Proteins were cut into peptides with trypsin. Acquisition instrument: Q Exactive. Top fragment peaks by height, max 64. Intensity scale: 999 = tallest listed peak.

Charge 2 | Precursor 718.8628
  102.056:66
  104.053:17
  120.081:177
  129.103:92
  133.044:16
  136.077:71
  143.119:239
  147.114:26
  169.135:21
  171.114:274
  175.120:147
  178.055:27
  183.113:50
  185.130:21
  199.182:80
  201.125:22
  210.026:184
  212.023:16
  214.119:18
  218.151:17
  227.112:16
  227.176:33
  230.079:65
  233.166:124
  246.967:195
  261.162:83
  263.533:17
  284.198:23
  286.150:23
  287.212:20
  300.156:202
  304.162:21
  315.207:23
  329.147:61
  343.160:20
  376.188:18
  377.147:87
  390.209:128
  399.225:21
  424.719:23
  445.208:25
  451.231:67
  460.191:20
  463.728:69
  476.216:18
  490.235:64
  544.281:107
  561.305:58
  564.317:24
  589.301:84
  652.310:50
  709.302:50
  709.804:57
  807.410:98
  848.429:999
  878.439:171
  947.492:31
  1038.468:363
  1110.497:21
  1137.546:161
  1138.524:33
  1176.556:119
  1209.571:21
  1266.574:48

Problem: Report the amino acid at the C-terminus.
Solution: Arginine (R).

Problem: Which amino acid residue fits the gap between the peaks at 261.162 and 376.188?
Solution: Taking the difference yields 115.026, in agreement with aspartate (D), residue mass 115.027.

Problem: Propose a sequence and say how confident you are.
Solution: LFDNVPVFDTGGR
Confidence: secure

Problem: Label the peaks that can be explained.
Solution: 175.120 (y1) | 390.209 (y4) | 652.310 (y6) | 848.429 (y8) | 424.719 (y8++) | 947.492 (y9) | 1176.556 (y11) | 261.162 (b2) | 376.188 (b3) | 490.235 (b4) | 589.301 (b5) | 233.166 (a2) | 561.305 (a5) | 329.147 (int. DNV) | 377.147 (int. FDN) | 476.216 (int. FDNV) | 120.081 (immonium F)
Apparently also in the isolation window: GLEVC[Carbamidomethyl]ANEIFER (2+), giving 171.114 (b2) | 300.156 (b3) | 304.162 (y2) | 399.225 (b4) | 451.231 (y3) | 564.317 (y4) | 878.439 (y7) | 1038.468 (y8) | 1137.546 (y9)